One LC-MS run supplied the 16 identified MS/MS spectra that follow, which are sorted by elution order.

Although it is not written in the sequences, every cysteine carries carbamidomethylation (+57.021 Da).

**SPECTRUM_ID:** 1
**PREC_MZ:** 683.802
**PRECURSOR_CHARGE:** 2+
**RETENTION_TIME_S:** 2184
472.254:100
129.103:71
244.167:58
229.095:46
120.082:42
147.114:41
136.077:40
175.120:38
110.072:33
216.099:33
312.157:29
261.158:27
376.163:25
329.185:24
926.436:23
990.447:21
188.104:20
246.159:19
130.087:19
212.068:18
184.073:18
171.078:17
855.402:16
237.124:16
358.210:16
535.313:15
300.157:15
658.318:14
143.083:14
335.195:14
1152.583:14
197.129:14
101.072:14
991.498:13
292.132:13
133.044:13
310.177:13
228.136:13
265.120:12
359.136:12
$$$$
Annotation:
- y1, 175.12
- y2, 246.16
- y4, 472.25
- y6, 658.32
- y9, 990.45
- b2, 229.10
- b3, 376.16
- y8-CH4SO, 855.40
- y9-CH4SO, 926.44
- b2-NH3, 212.07
- b3-NH3, 359.14
- F immonium, 120.08
ID: NNFANM[Oxidation]ADPEAR isolated at M+1 (confident, 99%)

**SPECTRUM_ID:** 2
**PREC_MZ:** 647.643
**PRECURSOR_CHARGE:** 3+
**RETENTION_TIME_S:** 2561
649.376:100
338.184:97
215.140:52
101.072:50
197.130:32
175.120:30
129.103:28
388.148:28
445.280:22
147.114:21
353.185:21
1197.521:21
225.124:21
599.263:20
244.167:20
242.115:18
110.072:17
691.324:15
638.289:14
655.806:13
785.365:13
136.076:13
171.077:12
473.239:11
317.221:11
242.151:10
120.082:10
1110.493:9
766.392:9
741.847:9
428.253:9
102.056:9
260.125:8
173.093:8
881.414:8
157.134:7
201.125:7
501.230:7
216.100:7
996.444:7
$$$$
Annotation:
- y1, 175.12
- y2, 338.18
- y5, 638.29
- y6, 766.39
- y7, 881.41
- y8, 996.44
- y9, 1110.49
- y10, 1197.52
- y10^2, 599.26
- y11^2, 655.81
- y12^2, 691.32
- y13^2, 741.85
- y14^2, 785.37
- b2-H2O, 225.12
- b3-H2O, 353.19
- a1, 102.06
- a2, 215.14
- internal-TA, 173.09
- internal-LS, 201.13
- internal-QS, 216.10
- internal-STA-H2O, 242.12
- internal-LQ, 242.15
- internal-STA, 260.13
- Q immonium, 101.07
- Y immonium, 136.08
ID: ELQSTALSNDDKNADYR isolated at M+1 (confident, 99%)

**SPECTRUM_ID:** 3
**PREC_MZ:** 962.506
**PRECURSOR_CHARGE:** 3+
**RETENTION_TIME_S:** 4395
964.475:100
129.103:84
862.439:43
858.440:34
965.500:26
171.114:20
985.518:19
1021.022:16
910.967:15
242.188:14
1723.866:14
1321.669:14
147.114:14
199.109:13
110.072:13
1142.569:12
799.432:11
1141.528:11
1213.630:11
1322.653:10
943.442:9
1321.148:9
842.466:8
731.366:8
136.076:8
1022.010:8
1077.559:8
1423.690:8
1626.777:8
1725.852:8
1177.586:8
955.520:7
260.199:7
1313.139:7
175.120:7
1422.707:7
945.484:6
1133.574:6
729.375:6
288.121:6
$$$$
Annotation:
- y1, 147.11
- y2, 260.20
- y7, 799.43
- y8, 985.52
- y12, 1422.71
- y14^2, 858.44
- y16^2, 964.48
- y17^2, 1021.02
- y18^2, 1077.56
- y20^2, 1177.59
- y23^2, 1321.15
- b2, 242.19
- b7, 729.38
- b8, 842.47
- y1-H2O, 129.10
- y19-NH3^2, 1133.57
- internal-SEA, 288.12
- H immonium, 110.07
ID: LKSEAAEIIPDHRPPQDWPQQGEIK isolated at M+3 (probable, 90%)

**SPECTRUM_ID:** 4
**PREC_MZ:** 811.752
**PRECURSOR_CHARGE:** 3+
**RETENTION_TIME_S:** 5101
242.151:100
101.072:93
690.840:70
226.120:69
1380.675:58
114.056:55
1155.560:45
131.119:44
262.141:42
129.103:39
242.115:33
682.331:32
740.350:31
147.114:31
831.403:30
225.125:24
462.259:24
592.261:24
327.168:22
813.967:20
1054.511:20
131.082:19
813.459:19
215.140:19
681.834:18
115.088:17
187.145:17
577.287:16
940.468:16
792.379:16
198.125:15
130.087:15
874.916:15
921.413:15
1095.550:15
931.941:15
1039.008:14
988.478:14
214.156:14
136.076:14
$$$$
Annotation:
- y1, 147.11
- y2, 262.14
- y5, 592.26
- y7, 792.38
- y8, 921.41
- y15^2, 831.40
- y16^2, 874.92
- y17^2, 931.94
- y18^2, 988.48
- y19^2, 1039.01
- y20^2, 1095.55
- b2, 242.15
- y1-H2O, 129.10
- y1-NH3, 130.09
- b2-NH3, 225.13
- a2, 214.16
- Q immonium, 101.07
ID: IQLTLNSPTEDGKIESISENDK isolated at M+2 (confident, 99%)

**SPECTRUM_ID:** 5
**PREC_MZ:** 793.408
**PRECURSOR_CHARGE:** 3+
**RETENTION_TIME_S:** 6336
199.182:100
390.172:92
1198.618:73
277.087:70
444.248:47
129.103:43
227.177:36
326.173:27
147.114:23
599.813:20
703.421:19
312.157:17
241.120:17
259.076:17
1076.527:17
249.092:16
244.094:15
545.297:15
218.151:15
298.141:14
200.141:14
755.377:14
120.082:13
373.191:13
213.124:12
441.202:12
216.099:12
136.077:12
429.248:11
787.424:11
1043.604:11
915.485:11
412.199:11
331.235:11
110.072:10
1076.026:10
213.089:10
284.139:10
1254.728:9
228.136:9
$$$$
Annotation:
- y1, 147.11
- y2, 218.15
- y3, 331.24
- y6, 703.42
- y18^2, 1076.03
- y19^3, 755.38
- b2, 227.18
- y1-H2O, 129.10
- y2-H2O, 200.14
- a2, 199.18
- internal-PFQ, 373.19
- H immonium, 110.07
- F immonium, 120.08
- y18^2 M+1, 1076.53
ID: LINETNFQTHNFNTPFQLAK isolated at M+1 (probable, 85%) / another sequence or form (unlikely, 15%)

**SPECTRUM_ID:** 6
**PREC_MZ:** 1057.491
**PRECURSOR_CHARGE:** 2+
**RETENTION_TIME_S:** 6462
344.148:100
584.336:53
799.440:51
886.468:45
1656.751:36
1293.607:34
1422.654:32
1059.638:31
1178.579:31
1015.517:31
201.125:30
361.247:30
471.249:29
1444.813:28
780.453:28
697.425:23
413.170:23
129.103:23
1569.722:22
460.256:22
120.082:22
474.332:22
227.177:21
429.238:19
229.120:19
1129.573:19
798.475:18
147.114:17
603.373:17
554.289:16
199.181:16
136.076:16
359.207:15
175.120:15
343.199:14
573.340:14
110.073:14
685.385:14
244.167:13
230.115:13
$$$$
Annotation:
- y1, 175.12
- y3, 359.21
- y4, 460.26
- y5, 573.34
- y7, 799.44
- y8, 886.47
- y9, 1015.52
- y10, 1178.58
- y11, 1293.61
- y12, 1422.65
- y13, 1569.72
- y14, 1656.75
- b2, 229.12
- b3, 344.15
- a2, 201.13
- F immonium, 120.08
- Y immonium, 136.08
ID: IDDISFEDYESPEITSPR isolated at M+1 (confident, 99%)

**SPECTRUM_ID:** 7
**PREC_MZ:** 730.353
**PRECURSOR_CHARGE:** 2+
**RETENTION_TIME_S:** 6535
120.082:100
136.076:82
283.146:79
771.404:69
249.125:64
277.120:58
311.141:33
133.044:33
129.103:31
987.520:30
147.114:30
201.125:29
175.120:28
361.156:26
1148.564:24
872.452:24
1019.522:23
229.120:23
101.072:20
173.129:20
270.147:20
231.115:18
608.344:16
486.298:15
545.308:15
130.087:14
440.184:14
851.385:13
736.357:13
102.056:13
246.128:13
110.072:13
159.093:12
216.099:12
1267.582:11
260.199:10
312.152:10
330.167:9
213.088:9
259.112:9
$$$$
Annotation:
- y1, 175.12
- y5, 545.31
- y7, 771.40
- y8, 872.45
- y9, 1019.52
- y10, 1148.56
- b2, 311.14
- b3, 440.18
- a2, 283.15
- internal-FT-H2O, 231.12
- internal-FT, 249.13
- internal-FE-H2O, 259.11
- internal-FE, 277.12
- E immonium, 102.06
- F immonium, 120.08
- Y immonium, 136.08
ID: YFEFTPEGIAER isolated at M+1 (confident, 99%)

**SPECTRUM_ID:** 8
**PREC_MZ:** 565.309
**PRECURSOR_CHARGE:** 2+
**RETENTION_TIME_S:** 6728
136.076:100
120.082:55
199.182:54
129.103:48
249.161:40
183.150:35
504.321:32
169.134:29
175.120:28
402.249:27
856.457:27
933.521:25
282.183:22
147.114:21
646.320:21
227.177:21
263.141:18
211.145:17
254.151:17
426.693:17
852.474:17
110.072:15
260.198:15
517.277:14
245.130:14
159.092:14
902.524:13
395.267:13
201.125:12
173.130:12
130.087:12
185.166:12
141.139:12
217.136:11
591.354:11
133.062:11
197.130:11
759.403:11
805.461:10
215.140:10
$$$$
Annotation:
- y1, 147.11
- y2, 260.20
- y4, 504.32
- y5, 591.35
- y7, 852.47
- y1-H2O, 129.10
- y1-NH3, 130.09
- a2, 249.16
- F immonium, 120.08
- Y immonium, 136.08
ID: IYNFSPFLK isolated at M+1 (probable, 85%) / another sequence or form (unlikely, 15%)

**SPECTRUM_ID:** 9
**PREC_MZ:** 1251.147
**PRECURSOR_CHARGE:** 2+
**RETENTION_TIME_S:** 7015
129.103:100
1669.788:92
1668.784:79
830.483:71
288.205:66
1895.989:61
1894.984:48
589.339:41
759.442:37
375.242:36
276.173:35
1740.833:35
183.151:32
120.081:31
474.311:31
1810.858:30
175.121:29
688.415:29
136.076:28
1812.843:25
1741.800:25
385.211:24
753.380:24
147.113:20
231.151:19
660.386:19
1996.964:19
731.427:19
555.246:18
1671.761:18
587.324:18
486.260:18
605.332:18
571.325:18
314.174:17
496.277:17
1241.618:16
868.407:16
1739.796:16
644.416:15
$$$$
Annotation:
- y1, 147.11
- y4, 496.28
- y6, 753.38
- y7, 868.41
- y14, 1668.78
- y16, 1810.86
- b2, 276.17
- b3, 375.24
- b4, 474.31
- b5, 589.34
- b6, 688.42
- b7, 759.44
- b8, 830.48
- y1-H2O, 129.10
- b5-H2O, 571.33
- internal-VVD, 314.17
- internal-VDVA, 385.21
- internal-PVEND, 555.25
- F immonium, 120.08
- Y immonium, 136.08
- y14 M+1, 1669.79
ID: KFVVDVAAPVENDVFDQESYVK isolated at M+3 (probable, 90%)

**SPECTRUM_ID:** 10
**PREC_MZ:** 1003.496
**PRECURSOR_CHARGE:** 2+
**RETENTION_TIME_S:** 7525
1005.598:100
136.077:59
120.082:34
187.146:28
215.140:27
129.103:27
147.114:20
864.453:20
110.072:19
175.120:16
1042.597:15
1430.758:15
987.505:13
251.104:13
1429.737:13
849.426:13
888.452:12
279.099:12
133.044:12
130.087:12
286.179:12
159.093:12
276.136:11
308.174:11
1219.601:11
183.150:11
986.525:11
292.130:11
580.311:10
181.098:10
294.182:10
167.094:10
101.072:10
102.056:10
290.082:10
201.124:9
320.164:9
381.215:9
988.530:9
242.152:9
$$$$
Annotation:
- y1, 147.11
- y7, 888.45
- y8, 987.51
- y10, 1219.60
- y12, 1429.74
- b2, 215.14
- b3, 286.18
- y1-H2O, 129.10
- y1-NH3, 130.09
- a2, 187.15
- Q immonium, 101.07
- E immonium, 102.06
- C(cam) immonium, 133.04
- Y immonium, 136.08
ID: TLAECPITMVSLYQSYK isolated at M+2 (probable, 90%)

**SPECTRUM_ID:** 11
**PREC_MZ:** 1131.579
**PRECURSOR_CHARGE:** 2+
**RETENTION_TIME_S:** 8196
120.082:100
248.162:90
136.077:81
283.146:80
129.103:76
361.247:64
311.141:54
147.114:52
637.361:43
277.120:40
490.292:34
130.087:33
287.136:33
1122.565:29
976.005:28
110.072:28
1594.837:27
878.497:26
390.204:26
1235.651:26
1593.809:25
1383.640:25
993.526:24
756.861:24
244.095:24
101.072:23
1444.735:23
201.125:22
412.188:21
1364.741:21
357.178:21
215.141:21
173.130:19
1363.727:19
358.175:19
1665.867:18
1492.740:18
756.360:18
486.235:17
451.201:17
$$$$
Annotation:
- y1, 147.11
- y2, 248.16
- y3, 361.25
- y4, 490.29
- y5, 637.36
- y7, 878.50
- y8, 993.53
- y10, 1235.65
- y11, 1363.73
- y13, 1593.81
- y17^2, 976.01
- b2, 311.14
- b3, 412.19
- b12, 1383.64
- b13^2, 756.36
- y1-H2O, 129.10
- y1-NH3, 130.09
- b4-H2O, 451.20
- a2, 283.15
- prec-NH3^2, 1122.57
- internal-LT, 215.14
- internal-DQ, 244.10
- internal-FE, 277.12
- internal-TGQ, 287.14
- internal-IDQ, 357.18
- internal-TGQA, 358.18
- internal-IFE, 390.20
- Q immonium, 101.07
- F immonium, 120.08
- Y immonium, 136.08
- b13^2 M+1, 756.86
- y11 M+1, 1364.74
ID: FYTGQATEKEIDQIFELTK isolated at M+1 (confident, 99%)

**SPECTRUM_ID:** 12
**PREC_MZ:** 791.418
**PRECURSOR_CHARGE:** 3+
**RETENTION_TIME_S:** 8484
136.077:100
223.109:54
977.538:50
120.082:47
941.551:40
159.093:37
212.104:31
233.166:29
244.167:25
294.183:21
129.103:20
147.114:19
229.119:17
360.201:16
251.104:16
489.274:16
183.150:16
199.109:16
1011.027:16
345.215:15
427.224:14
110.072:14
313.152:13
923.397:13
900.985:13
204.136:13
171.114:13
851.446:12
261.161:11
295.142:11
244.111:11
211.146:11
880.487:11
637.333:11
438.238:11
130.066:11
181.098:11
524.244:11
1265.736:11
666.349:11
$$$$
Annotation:
- y1, 147.11
- y2, 244.17
- y3, 345.22
- y8, 941.55
- y11, 1265.74
- b2, 251.10
- y1-H2O, 129.10
- a2, 223.11
- internal-PTN-H2O, 295.14
- internal-PTN, 313.15
- internal-PTNPNL, 637.33
- Y immonium, 136.08
- W immonium, 159.09
ID: SYSDVELPTNPNLPSWIITPK isolated at M+1 (probable, 90%)

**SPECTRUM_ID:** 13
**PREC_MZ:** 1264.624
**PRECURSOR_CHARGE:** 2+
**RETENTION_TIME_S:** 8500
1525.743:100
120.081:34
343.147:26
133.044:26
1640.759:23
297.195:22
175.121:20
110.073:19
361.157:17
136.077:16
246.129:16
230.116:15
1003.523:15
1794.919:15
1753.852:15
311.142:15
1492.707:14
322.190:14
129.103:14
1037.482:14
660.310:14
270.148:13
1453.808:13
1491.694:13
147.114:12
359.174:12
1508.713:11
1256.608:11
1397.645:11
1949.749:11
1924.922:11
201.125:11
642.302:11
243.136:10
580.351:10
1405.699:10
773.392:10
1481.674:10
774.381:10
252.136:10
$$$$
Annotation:
- y1, 147.11
- y8, 1003.52
- y12, 1525.74
- y13, 1640.76
- y14, 1753.85
- b2, 201.13
- b3, 361.16
- b6, 660.31
- b7, 773.39
- y1-H2O, 129.10
- y12-NH3, 1508.71
- b3-H2O, 343.15
- b6-H2O, 642.30
- internal-IE, 243.14
- internal-YF, 311.14
- F immonium, 120.08
- C(cam) immonium, 133.04
- Y immonium, 136.08
ID: ISCIEGLIDPYFDELRNENTK isolated at M+2 (probable, 90%)

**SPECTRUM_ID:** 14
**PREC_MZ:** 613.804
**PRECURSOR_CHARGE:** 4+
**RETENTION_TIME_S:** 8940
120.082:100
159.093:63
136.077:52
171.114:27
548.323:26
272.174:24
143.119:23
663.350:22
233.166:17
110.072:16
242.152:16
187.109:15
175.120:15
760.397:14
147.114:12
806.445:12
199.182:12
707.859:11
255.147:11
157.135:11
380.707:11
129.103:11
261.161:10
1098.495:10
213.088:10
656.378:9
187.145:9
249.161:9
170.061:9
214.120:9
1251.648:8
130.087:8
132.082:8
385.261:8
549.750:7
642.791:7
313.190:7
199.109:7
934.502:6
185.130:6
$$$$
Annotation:
- y1, 175.12
- y2, 272.17
- y3, 385.26
- y4, 548.32
- y5, 663.35
- y6, 760.40
- y6^2, 380.71
- b2, 261.16
- y2-NH3, 255.15
- a2, 233.17
- internal-PD, 213.09
- H immonium, 110.07
- F immonium, 120.08
- Y immonium, 136.08
- W immonium, 159.09
ID: IFWPEGQTSHVFDFPDYIPR isolated at M+1 (probable, 90%)

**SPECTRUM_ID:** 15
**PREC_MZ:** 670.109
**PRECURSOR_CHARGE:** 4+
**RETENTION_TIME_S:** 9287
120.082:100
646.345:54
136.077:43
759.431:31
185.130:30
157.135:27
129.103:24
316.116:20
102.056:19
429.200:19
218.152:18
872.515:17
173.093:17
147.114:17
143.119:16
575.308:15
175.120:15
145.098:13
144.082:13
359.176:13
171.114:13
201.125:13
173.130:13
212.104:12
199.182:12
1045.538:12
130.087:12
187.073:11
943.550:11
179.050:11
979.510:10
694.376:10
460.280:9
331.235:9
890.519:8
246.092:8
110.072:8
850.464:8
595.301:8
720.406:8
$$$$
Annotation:
- y1, 147.11
- y2, 218.15
- y3, 331.24
- y4, 460.28
- y5, 575.31
- y6, 646.35
- y7, 759.43
- y8, 872.52
- y9, 943.55
- b2, 185.13
- b10, 1045.54
- y1-H2O, 129.10
- y1-NH3, 130.09
- y2-NH3, 201.13
- a2, 157.14
- internal-VA-CO, 143.12
- internal-VA, 171.11
- internal-AD, 187.07
- internal-PN, 212.10
- internal-ADE, 316.12
- internal-PNF, 359.18
- internal-IADE, 429.20
- E immonium, 102.06
- F immonium, 120.08
ID: LAFNGVGKEEPNFTEVALIADEIAK isolated at M+2 (probable, 90%)

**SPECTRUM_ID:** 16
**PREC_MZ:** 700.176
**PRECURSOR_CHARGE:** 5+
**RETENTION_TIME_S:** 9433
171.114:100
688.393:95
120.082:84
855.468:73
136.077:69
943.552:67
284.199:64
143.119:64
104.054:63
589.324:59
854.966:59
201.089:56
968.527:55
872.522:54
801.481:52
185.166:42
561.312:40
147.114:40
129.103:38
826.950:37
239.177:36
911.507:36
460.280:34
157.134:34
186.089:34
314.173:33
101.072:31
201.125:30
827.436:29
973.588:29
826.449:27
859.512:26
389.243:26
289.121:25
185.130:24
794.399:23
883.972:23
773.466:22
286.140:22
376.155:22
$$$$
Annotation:
- y1, 147.11
- y3, 389.24
- y4, 460.28
- y5, 589.32
- y6, 688.39
- y7, 801.48
- y8, 872.52
- y9, 943.55
- b2, 171.11
- b3, 284.20
- b17^2, 826.45
- b18^2, 854.97
- b19^2, 911.51
- b20^2, 968.53
- y1-H2O, 129.10
- a2, 143.12
- internal-AL-CO, 157.13
- internal-AL, 185.13
- internal-GQ, 186.09
- internal-EA, 201.09
- internal-DVA, 286.14
- internal-EAL, 314.17
- Q immonium, 101.07
- M immonium, 104.05
- b17^2 M+1, 826.95
- b18^2 M+1, 855.47
ID: VALVGDAAHTIHPLAGQGLNMGQSDVAALVEALEK isolated at M+1 (probable, 90%)

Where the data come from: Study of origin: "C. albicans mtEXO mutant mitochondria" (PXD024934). Derived from Candida albicans. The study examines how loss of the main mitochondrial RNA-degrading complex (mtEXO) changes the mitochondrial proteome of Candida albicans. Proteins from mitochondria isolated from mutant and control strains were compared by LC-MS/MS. Conditions of this sample: material: isolated mitochondria; extract: FASP trypsin digest. Protease: trypsin. For these measurements the instrument was LTQ Orbitrap Elite and fragmentation was done by HCD.